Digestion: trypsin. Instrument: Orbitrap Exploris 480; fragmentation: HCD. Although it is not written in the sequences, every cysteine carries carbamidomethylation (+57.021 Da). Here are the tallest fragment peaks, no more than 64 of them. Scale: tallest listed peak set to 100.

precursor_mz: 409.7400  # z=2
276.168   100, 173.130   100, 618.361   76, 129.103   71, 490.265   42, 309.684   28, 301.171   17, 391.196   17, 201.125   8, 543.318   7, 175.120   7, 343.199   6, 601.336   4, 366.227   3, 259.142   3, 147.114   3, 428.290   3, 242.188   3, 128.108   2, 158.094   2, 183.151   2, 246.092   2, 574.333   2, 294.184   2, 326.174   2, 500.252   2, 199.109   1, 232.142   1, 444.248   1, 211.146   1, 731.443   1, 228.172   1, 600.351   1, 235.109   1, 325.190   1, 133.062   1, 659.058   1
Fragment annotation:
| m/z | ion |
|---|---|
| 276.168 | y2 |
| 173.130 | a2 |
| 618.361 | y5 |
| 490.265 | y4 |
| 309.684 | y5(2+) |
| 301.171 | y5-NH3(2+) |
| 391.196 | y3 |
| 201.125 | b2 |
| 543.318 | b5 |
| 175.120 | y1 |
| 343.199 | KVD internal |
| 601.336 | y5-NH3 |
| 366.227 | y6(2+) |
| 259.142 | y2-NH3 |
| 428.290 | b4 |
| 242.188 | IK internal |
| 158.094 | y1-NH3 |
| 444.248 | KVDT internal |
| 731.443 | y6 |
| 228.172 | KV internal |
| 600.351 | y5-H2O |
Candidates:
1. SIKVDTR [confident, 99%]
Modifications: none; Formula: C34H63N11O12; Monoisotopic mass: 817.4658 Da; Bonds covered: 6 of 6; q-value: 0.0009; Neutral mass: 817.465 Da; Cleavage: one end was not made by the enzyme